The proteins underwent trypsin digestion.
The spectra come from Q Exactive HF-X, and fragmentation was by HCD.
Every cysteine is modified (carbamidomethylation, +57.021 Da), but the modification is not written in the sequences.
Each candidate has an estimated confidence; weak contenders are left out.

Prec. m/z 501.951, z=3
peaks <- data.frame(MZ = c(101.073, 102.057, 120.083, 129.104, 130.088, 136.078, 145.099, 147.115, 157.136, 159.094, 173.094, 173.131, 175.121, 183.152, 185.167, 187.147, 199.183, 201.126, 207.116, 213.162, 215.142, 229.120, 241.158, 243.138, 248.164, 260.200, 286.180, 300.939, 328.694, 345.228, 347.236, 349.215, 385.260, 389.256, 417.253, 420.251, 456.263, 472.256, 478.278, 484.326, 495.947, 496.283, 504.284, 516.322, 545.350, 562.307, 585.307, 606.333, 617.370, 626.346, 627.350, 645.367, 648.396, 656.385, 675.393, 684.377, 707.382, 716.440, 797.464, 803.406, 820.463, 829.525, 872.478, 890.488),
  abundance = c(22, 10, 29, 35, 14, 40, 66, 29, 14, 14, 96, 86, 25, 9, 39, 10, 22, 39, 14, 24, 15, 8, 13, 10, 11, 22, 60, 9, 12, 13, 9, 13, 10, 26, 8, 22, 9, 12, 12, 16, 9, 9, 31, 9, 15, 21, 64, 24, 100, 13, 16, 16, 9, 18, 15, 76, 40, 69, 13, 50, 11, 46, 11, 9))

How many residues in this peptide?
13 residues.

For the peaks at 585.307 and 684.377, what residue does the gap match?
For a gap of 99.070, the match is valine (V), with residue mass 99.068.

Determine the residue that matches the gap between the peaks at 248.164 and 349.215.
The peaks are 101.051 apart, matching threonine (T) with residue mass 101.048.

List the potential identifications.
ARVEEVLTWATTK
Posterior probability: 99%

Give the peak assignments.
147.115 (y1); 248.164 (y2); 349.215 (y3); 420.251 (y4); 606.333 (y5); 707.382 (y6); 820.463 (y7); 456.263 (b4); 585.307 (b5); 684.377 (b6); 797.464 (b7); 129.104 (y1-H2O); 130.088 (y1-NH3); 656.385 (a6); 495.947 (precursor-H2O 3+); 102.057 (imm E); 159.094 (imm W); 496.283 (precursor-H2O 3+ iso1)
Probable second peptide in the scan: TALVIDTLR (2+, m/z 501.31): 173.094 (b2); 175.121 (y1); 286.180 (b3); 389.256 (y3); 504.284 (y4); 617.370 (y5); 716.440 (y6); 829.525 (y7)